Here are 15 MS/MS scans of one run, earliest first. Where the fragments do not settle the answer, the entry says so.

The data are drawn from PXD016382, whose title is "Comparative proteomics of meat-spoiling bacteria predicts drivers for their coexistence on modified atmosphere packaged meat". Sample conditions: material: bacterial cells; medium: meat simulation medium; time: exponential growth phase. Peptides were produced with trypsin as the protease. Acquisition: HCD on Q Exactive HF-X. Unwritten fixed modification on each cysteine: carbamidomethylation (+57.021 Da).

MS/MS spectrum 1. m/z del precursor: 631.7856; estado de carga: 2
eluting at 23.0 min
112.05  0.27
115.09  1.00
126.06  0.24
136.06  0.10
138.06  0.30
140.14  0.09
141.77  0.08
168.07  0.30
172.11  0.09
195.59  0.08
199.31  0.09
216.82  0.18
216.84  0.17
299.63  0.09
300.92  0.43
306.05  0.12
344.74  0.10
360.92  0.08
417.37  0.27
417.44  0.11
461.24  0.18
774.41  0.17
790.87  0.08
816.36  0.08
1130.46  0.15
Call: not identified

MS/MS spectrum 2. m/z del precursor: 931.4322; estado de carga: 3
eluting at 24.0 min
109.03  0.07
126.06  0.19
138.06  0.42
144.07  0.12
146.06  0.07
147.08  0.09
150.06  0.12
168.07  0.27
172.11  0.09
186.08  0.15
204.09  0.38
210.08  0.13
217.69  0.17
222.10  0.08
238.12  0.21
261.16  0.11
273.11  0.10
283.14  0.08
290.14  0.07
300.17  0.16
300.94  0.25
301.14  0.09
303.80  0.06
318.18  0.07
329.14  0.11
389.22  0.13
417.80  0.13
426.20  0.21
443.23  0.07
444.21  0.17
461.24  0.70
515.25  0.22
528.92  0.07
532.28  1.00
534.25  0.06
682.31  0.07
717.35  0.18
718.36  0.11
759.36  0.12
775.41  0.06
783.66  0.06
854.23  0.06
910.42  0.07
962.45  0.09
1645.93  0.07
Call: unassigned

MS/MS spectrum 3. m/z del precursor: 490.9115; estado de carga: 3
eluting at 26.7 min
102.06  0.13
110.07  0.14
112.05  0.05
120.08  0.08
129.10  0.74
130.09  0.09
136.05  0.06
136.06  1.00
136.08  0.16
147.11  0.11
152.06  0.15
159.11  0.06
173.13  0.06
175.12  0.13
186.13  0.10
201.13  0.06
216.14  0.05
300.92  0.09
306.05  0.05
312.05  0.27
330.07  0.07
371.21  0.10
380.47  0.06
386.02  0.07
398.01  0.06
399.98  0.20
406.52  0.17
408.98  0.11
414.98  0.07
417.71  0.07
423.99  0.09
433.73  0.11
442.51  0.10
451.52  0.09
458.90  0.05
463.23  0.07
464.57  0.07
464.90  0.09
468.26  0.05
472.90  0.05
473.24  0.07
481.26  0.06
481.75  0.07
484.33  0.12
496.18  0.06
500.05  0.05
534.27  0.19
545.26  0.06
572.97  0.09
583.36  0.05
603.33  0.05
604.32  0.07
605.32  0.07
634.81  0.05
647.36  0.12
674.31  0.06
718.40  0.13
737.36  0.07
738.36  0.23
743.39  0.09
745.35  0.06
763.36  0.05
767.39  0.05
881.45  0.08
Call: none found

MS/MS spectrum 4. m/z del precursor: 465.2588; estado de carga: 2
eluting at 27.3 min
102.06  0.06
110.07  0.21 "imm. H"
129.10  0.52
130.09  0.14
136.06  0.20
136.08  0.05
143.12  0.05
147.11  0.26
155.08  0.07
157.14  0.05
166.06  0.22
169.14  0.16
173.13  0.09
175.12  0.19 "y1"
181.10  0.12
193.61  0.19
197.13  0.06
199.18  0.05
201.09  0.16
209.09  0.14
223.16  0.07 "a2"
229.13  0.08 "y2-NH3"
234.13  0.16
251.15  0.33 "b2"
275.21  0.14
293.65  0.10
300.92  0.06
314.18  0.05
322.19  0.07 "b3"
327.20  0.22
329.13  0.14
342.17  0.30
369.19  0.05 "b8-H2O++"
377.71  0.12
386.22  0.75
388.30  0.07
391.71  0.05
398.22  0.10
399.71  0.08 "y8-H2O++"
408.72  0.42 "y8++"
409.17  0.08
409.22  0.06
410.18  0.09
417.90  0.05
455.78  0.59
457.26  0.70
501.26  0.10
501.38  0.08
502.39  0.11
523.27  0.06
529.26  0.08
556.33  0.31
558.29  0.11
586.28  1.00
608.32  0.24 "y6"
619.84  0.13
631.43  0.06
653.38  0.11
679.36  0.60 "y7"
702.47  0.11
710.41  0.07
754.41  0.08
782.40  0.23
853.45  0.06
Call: IHATGGFAR
Certainty: leaning
Also possible: none

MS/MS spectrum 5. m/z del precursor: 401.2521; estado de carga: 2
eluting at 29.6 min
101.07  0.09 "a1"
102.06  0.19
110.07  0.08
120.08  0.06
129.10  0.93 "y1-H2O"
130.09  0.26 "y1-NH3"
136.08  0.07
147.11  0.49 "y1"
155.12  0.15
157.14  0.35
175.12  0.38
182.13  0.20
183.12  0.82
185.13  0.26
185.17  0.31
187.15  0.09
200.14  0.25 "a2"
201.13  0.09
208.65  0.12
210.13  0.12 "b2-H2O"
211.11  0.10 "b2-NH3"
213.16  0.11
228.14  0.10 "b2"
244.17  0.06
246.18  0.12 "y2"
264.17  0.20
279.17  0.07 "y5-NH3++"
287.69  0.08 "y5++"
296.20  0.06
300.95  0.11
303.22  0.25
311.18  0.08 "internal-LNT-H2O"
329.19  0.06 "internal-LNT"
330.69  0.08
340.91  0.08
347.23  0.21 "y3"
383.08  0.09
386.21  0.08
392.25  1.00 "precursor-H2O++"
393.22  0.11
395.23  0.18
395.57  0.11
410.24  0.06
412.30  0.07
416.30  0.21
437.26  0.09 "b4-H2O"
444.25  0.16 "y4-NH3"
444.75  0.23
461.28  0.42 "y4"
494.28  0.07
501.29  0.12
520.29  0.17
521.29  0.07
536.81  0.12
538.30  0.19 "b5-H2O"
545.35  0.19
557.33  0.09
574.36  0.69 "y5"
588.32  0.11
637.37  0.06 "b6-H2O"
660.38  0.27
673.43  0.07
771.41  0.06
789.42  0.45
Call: QVLNTVK
Certainty: confident
Also possible: none
Calculated monoisotopic mass: 800.4756 Da; Share of listed intensity explained: 44%; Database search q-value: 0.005; Source protein: Adenylate kinase (adk, A0AAW9JXV1); Residues: 191-197; Taxon: Carnobacterium maltaromaticum
Probable second peptide in the scan: KALVEDEIKR (3+), giving 175.12 -> y1; 303.22 -> y2; 412.30 -> b4; 416.30 -> y3; 545.35 -> y4; 660.38 -> y5; 789.42 -> y6

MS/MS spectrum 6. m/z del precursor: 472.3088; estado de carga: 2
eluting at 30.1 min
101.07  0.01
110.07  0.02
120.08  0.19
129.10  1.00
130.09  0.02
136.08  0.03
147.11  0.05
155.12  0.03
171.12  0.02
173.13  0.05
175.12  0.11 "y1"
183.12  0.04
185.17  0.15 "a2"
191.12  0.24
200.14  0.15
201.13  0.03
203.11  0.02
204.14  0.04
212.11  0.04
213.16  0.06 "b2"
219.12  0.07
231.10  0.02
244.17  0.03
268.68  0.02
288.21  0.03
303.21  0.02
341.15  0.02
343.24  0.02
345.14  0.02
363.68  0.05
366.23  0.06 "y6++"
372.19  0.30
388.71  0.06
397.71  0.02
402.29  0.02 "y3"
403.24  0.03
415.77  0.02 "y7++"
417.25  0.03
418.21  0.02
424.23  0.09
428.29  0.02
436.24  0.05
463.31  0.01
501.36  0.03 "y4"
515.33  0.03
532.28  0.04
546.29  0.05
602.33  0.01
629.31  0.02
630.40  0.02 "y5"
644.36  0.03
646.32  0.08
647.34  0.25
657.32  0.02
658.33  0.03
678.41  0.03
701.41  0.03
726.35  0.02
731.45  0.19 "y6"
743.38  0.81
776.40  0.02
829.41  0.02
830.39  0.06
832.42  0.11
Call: LVTEVVKR
Certainty: fairly confident
Also possible: none
Calculated monoisotopic mass: 942.5862 Da; Share of listed intensity explained: 13%; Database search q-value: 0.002; Source protein: M42 family metallopeptidase (RAK27_07355, A0AAW9JV50); Residues: 341-348; Taxon: Carnobacterium maltaromaticum

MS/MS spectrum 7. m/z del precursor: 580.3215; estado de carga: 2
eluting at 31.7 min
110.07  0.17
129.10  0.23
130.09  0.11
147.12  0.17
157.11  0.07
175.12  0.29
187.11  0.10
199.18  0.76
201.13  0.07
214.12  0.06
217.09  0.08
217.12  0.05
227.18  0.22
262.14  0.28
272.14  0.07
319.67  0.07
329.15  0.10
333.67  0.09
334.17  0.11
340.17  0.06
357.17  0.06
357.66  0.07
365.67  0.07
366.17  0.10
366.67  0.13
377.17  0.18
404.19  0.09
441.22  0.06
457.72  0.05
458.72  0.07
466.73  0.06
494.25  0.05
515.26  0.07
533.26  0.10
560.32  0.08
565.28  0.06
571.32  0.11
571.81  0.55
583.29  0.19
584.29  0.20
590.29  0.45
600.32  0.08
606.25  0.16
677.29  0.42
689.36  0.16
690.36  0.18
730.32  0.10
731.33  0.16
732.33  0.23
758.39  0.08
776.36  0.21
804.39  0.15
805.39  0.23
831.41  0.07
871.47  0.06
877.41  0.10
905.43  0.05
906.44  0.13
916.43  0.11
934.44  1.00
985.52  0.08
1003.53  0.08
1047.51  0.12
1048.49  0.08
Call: unknown

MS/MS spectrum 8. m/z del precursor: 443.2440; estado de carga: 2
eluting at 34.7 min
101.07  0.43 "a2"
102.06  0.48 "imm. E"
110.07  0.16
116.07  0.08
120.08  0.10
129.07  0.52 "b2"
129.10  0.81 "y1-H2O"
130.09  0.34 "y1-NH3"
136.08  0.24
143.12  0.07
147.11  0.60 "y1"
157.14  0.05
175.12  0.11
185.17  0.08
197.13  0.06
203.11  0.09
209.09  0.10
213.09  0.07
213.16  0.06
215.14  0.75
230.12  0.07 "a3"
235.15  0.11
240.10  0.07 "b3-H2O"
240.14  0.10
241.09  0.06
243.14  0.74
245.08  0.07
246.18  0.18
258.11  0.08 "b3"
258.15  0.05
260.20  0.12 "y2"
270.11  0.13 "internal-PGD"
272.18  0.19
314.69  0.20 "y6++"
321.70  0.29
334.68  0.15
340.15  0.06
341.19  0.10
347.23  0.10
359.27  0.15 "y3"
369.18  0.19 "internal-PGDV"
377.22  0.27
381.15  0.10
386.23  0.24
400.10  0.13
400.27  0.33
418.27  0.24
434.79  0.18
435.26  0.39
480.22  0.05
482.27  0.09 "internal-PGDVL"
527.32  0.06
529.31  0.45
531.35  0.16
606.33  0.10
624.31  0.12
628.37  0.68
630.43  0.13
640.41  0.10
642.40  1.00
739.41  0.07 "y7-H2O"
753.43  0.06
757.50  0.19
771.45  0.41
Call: GAEPGDVLK
Certainty: leaning
Also possible: none

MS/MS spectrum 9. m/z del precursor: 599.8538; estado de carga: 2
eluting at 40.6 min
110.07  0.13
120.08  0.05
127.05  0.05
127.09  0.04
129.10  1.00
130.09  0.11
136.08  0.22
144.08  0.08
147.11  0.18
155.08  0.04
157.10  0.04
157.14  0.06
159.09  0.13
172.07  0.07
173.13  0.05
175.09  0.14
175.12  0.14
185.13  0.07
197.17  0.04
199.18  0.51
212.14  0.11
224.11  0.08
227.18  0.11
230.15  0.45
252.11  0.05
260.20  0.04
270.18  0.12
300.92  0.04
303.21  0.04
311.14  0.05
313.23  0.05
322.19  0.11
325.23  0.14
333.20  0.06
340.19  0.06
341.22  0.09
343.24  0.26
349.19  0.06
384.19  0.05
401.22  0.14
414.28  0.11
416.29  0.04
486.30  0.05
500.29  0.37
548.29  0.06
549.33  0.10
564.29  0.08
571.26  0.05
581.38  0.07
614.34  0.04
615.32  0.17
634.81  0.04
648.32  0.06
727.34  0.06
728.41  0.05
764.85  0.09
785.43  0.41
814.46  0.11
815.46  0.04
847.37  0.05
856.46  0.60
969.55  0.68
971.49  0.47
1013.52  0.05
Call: none found

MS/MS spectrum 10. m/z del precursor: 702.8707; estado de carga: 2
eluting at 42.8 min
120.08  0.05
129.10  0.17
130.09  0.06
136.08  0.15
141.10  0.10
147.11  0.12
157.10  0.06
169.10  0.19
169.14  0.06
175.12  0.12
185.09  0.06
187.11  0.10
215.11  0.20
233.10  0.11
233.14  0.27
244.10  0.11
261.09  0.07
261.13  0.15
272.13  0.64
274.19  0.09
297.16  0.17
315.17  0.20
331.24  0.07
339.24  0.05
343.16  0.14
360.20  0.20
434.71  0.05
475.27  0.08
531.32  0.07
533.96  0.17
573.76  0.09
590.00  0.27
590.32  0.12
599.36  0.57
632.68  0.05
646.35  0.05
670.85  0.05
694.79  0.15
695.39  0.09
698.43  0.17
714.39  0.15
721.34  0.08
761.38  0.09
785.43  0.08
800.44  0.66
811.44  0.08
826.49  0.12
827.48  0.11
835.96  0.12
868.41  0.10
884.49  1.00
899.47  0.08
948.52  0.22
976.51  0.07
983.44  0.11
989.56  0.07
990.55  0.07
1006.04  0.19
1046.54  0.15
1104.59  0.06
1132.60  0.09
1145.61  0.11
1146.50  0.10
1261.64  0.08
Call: unidentified

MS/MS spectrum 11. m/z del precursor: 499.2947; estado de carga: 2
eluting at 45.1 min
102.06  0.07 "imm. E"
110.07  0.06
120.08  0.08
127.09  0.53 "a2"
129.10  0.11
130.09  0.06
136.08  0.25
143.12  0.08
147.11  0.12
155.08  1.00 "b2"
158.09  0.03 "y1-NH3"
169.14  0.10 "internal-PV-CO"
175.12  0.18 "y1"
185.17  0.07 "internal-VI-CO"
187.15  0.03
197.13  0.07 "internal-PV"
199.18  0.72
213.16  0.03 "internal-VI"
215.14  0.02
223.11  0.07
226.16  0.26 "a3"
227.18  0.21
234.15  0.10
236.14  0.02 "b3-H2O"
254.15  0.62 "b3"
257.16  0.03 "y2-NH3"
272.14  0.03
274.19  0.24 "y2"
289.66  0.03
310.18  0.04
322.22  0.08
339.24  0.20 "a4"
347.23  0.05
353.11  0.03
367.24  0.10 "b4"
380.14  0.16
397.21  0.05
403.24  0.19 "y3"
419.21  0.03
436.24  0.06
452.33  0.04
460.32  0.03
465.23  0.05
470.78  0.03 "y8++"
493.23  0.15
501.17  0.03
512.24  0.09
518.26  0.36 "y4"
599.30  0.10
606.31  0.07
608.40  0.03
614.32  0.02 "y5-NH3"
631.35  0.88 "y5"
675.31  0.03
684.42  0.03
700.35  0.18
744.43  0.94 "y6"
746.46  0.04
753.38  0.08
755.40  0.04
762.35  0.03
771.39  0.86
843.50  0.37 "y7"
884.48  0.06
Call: GPVILDEVR
Certainty: confident
Also possible: none
Calculated monoisotopic mass: 996.5604 Da; Share of listed intensity explained: 59%; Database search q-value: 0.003; Source protein: Capsular polysaccharide biosynthesis protein CpsC (RAK27_08230, A0AAW9K8N9); Residues: 84-92; Taxon: Carnobacterium maltaromaticum
Probable second peptide in the scan: LIATYFNR (2+), giving 227.18 -> b2; 436.24 -> y3; 599.30 -> y4; 700.35 -> y5; 771.39 -> y6; 884.48 -> y7

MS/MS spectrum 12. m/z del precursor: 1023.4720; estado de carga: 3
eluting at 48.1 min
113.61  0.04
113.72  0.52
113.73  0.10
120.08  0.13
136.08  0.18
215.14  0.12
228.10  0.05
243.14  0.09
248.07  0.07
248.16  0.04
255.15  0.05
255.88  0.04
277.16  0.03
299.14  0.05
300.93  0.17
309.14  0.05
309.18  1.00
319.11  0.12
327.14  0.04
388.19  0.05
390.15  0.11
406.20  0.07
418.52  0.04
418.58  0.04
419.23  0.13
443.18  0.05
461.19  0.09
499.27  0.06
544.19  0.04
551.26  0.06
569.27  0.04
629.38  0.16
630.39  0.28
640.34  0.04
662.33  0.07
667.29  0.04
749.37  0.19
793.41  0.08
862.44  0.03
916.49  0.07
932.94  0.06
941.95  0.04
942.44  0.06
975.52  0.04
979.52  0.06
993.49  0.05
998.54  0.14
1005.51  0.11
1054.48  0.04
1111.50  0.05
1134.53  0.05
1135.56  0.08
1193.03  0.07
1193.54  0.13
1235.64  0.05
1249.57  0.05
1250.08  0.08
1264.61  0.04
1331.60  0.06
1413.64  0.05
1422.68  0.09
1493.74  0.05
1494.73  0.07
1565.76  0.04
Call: none found

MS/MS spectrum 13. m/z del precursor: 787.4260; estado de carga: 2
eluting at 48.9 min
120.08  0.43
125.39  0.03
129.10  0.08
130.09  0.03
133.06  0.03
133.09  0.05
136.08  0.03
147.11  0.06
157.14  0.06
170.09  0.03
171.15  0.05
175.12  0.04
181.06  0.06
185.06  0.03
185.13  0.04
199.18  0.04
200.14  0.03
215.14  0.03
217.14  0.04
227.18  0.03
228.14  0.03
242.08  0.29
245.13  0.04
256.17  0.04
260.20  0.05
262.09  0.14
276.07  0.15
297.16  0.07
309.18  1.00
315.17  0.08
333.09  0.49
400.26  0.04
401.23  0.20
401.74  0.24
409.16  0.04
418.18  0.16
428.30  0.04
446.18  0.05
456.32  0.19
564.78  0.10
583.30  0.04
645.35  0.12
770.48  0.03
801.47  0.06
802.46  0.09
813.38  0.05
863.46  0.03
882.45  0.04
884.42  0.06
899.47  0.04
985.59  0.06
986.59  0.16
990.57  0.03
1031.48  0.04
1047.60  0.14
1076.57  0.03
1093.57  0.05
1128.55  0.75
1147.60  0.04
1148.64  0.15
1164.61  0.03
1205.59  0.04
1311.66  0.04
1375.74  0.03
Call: no confident match

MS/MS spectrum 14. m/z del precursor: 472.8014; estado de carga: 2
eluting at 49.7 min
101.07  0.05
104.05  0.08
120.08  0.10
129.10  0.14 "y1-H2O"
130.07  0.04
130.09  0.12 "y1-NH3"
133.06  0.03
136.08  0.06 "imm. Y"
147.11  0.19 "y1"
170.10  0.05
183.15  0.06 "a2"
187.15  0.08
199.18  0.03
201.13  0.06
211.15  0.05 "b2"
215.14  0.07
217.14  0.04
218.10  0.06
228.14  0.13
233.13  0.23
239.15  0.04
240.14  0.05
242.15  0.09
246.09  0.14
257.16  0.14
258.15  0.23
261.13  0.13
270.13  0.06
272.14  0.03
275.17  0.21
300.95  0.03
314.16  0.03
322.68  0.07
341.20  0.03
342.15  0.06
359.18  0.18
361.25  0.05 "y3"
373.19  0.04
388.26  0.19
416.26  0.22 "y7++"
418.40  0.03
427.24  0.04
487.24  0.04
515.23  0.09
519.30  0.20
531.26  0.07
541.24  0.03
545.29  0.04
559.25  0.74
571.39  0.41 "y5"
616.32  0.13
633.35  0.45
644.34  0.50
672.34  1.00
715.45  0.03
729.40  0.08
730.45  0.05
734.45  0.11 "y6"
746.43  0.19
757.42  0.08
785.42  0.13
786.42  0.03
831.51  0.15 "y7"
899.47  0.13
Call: IPYPITLK
Certainty: leaning
Also possible: none
Probable second peptide in the scan: DRETGLLNMIQK (3+), giving 272.14 -> b2; 275.17 -> y2; 388.26 -> y3; 519.30 -> y4; 559.25 -> b5; 633.35 -> y5; 672.34 -> b6; 746.43 -> y6; 785.42 -> b7; 899.47 -> b8

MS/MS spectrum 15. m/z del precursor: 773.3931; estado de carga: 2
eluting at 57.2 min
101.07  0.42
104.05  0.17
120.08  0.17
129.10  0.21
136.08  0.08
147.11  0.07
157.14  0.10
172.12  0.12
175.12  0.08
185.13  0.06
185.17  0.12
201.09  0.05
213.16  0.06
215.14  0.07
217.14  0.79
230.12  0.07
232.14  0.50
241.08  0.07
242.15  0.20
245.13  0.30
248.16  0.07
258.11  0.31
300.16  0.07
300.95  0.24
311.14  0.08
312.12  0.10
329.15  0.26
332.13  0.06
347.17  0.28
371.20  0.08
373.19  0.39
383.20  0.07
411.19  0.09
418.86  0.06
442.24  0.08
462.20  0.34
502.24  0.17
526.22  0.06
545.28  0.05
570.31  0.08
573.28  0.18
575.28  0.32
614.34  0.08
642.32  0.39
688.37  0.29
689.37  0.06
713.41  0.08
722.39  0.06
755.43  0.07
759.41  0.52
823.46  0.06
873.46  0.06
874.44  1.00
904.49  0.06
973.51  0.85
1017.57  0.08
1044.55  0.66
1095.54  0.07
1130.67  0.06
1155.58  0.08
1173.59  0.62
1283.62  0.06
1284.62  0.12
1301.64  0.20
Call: no confident match